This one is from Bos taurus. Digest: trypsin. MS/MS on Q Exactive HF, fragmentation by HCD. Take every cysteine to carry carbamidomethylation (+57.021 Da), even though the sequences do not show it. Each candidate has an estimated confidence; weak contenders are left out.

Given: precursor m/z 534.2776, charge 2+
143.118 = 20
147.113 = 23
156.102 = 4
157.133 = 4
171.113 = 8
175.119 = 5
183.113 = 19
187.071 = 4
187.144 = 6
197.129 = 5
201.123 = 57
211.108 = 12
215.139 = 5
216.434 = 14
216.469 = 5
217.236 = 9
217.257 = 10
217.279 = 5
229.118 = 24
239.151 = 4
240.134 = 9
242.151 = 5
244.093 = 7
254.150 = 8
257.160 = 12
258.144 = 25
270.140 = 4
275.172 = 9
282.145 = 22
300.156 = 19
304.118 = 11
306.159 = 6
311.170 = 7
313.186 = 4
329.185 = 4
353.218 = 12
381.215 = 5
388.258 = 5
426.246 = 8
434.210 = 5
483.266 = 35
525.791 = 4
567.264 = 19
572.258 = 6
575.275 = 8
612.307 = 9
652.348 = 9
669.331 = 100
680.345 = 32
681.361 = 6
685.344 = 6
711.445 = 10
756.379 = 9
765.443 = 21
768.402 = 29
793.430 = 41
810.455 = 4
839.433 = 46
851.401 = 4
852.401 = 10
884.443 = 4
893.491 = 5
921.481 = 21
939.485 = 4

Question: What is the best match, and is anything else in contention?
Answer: EVAVGEGPGPR, 99%

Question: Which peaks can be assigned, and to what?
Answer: 669.331 is y7; 201.123 is a2; 839.433 is y9; 483.266 is y5; 768.402 is y8; 229.118 is b2; 282.145 is b3-H2O; 921.481 is y10-NH3; 143.118 is int. VA-CO; 300.156 is b3; 211.108 is b2-H2O; 612.307 is y6; 426.246 is y4; 171.113 is int. VA; 244.093 is int. GEG; 381.215 is b4-H2O; 175.119 is y1; 187.071 is int. GE